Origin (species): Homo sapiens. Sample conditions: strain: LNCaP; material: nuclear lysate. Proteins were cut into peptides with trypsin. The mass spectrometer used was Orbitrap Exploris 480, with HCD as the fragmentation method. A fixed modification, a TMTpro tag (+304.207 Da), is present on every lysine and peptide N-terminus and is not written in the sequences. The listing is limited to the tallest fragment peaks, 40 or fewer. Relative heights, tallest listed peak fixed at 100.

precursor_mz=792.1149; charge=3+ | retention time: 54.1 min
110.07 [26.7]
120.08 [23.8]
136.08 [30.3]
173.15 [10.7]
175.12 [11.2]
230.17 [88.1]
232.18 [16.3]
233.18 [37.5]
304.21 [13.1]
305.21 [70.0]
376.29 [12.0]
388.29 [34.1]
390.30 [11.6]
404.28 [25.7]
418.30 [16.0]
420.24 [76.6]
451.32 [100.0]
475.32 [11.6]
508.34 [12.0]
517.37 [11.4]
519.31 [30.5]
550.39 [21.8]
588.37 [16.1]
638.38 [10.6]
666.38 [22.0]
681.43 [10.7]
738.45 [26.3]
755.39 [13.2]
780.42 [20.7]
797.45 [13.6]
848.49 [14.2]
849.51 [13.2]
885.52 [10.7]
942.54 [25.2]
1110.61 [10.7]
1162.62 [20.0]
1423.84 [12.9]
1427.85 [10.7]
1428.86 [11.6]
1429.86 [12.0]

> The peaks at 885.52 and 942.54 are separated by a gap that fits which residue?
The observed gap, 57.02, agrees with the residue mass of glycine (G), 57.02.

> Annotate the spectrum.
451.32 [y1 +K], 550.39 [y2 +V], 681.43 [y3 +M], 738.45 [y4 +G], 885.52 [y5 +F], 942.54 [y6 +G], 1162.62 [y8 +GY], 420.24 [b1 +D], 519.31 [b2 +V], 666.38 [b3 +F], 780.42 [b4 +N], 638.38 [a3], 120.08 [imm(F)], 136.08 [imm(Y)], 305.21 [intact tag]

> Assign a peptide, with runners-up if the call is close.
DVFNKGYGFGMVK
Match confidence: firm
Competing matches: n/a

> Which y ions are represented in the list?
y1, y2, y3, y4, y5, y6 and y8.

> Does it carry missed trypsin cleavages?
The number of missed sites is 1: after K5.

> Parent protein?
Non-selective voltage-gated ion channel VDAC3 (VDAC3, Q9Y277), residues 16 to 28.